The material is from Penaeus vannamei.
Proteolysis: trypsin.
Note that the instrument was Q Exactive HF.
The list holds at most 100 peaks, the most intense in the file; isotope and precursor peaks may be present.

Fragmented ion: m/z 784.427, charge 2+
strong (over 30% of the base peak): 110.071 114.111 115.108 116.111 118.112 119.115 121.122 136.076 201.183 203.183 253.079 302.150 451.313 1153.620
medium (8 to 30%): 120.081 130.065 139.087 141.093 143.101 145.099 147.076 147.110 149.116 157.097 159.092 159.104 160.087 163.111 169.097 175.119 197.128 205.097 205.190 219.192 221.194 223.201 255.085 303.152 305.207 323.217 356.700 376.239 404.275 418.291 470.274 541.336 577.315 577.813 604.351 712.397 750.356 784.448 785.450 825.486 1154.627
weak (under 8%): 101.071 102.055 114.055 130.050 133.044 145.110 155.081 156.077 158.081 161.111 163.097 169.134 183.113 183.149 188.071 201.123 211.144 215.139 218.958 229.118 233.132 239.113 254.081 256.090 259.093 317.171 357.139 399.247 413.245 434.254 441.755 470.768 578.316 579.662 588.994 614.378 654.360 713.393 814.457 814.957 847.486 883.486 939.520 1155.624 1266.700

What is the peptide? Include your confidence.
(itraq8)-VHGNIGGVDIPW
Confidence: 99%

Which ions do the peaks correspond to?
y(1) at 205.097, y(2) at 302.150, b(1) at 404.275, b(2) at 541.336, b(4) at 712.397, b(5) at 825.486, b(6)^2 at 441.755, b(7) at 939.520, b(7)^2 at 470.274, b(9) at 1153.620, b(9)^2 at 577.315, b(10) at 1266.700, H immonium at 110.071, W immonium at 159.092, tag reporter at 114.111, tag reporter at 115.108, tag reporter at 116.111, tag reporter at 118.112, tag reporter at 119.115, tag reporter at 121.122, y(2) iso1 at 303.152, b(9)^2 iso1 at 577.813, b(9)^2 iso2 at 578.316, b(9) iso1 at 1154.627, b(9) iso2 at 1155.624